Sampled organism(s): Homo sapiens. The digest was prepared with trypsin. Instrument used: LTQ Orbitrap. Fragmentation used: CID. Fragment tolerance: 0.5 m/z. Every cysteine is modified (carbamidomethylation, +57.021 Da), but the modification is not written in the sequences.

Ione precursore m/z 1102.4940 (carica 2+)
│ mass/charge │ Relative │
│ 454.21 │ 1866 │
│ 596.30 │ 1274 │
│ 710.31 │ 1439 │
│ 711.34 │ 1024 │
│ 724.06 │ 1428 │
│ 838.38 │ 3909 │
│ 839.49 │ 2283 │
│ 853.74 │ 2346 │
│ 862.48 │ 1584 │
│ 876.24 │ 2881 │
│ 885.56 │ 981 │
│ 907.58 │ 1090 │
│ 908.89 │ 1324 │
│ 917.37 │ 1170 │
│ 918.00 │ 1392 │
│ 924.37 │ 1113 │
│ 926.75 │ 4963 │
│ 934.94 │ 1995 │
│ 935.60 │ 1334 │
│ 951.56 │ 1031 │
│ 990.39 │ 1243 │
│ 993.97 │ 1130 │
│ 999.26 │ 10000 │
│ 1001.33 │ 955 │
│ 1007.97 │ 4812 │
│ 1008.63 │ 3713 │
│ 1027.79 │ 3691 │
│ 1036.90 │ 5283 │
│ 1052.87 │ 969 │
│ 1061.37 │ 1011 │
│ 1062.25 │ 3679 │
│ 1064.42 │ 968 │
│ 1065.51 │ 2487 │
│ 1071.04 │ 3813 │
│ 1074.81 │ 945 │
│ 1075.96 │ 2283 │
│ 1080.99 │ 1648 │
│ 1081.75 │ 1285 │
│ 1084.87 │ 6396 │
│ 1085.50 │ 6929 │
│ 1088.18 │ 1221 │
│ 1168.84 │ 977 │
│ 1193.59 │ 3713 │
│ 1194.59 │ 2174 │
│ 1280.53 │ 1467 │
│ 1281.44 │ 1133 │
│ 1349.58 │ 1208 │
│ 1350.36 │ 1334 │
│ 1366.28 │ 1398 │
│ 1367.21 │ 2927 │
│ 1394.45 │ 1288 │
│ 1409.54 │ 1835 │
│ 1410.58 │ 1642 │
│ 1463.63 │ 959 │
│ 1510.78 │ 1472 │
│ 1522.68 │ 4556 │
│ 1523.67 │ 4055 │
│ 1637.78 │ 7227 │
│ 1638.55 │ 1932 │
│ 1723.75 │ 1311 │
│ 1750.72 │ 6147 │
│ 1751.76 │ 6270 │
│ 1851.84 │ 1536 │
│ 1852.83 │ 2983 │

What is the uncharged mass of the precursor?
Result 2202.973 Da; calc: (m/z − 1.00728) × 2.

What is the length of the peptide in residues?
Length: 19 residues.

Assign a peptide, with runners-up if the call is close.
KPGM(+15.99)FFNPEESELDLTYGN, 0.90; else KP(+15.99)GMFFNPEESELDLTYGN, 0.10

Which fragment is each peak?
b14 at 1637.78; b15 13C at 1751.76; b15 at 1750.72; b16++ at 926.75; b17++ at 1007.97; b13 at 1522.68; b13 13C at 1523.67; b7 at 838.38; b10 at 1193.59; b7 13C at 839.49; b10 13C at 1194.59; y4 at 454.21; b12 at 1409.54; b12 13C at 1410.58; b16 at 1851.84; b11 at 1280.53; b8 at 935.60; y12-NH3 at 1349.58; b8-H2O at 917.37; b11 13C at 1281.44; y8 at 924.37; a8 or y8-NH3 at 907.58; b9 at 1064.42; y13-NH3 at 1463.63

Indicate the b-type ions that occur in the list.
b7, b8, b9, b10, b11, b12, b13, b14, b15, b16 and b17.

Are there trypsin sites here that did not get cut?
No.

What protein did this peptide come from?
Glucose-6-phosphate 1-dehydrogenase (G6PD, P11413), residues 408 to 426.